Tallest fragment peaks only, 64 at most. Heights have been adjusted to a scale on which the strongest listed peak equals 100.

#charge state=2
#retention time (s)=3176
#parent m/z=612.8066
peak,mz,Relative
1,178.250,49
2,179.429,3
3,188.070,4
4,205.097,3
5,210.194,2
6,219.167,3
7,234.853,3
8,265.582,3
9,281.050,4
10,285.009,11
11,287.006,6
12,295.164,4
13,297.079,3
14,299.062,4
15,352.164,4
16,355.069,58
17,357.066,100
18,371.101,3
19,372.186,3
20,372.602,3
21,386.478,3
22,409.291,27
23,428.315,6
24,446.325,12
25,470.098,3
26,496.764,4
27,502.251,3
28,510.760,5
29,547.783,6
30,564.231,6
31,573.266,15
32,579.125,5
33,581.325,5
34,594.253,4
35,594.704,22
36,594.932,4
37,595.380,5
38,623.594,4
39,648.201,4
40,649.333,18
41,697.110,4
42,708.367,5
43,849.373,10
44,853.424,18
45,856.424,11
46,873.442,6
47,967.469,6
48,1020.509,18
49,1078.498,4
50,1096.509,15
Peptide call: KENPKEFFW
How sure: very high
Also possible: nothing close
Calculated mass: 1223.5975 Da; Share of listed intensity explained: 19%; Backbone bonds with an ion: 5 of 8; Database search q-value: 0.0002; Protein match: RNA ligase 1 (RLIG1, Q8N999); Position in protein: 97-105; Protein's organism: Homo sapiens; Neutral mass: 1223.599 Da; Stretches of unproven order: P4-F7
Fragment ions: y1 +W (205.097) | y2 +F (352.164) | y6 (853.424) | y7 +N (967.469) | y8 +E (1096.509) | b3 +KEN (372.186) | b7 (873.442) | b8 +F (1020.509) | b8^2+ (510.760) | y8-18 (1078.498) | b6-18 (708.367) | b7-17 (856.424) | b8-17^2+ (502.251)

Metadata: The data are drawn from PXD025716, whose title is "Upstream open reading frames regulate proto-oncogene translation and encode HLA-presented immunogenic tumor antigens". Source species: Homo sapiens. HLA class I immunoaffinity purification with pan-HLA antibody W6/32 from CD34-enriched progenitor cells; peptides separated on 25 cm PepMap nano-LC column, 90 min gradient, Orbitrap Fusion Lumos, data-dependent top-speed CID, m/z 400–650. A protease was not used on the sample before the peptides were measured. Fragment ions were generated by CID.